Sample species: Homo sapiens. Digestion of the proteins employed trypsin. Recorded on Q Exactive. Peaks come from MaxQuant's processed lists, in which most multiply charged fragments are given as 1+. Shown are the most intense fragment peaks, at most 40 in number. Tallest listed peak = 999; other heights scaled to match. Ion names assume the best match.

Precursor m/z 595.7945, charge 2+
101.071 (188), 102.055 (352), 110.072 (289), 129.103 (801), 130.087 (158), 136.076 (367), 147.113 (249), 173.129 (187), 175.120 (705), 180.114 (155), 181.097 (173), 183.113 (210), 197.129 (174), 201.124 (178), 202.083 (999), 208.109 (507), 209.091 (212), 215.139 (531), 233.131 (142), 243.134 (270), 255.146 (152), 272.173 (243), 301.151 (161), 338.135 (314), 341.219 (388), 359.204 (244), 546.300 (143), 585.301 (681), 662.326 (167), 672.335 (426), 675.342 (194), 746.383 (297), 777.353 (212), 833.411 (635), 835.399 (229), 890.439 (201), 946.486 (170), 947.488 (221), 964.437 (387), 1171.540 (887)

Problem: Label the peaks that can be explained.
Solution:
* 147.113 = y1
* 662.326 = y6
* 777.353 = y7
* 890.439 = y8
* 202.083 = b2
* 301.151 = b3
* 129.103 = y1-H2O
* 130.087 = y1-NH3
* 110.072 = imm. H
* 136.076 = imm. Y

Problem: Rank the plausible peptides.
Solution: SNVIDYGHASK
Match confidence: high, 99%

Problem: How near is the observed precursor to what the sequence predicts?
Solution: The calculated value is m/z 595.7937, and the resulting error is +1.4 ppm.

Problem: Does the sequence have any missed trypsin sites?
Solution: No missed sites.

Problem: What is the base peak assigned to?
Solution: The ion b2 accounts for m/z 202.083: the first 2 residues (SN), charge 1+.

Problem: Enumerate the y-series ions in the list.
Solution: y1, y6, y7 and y8.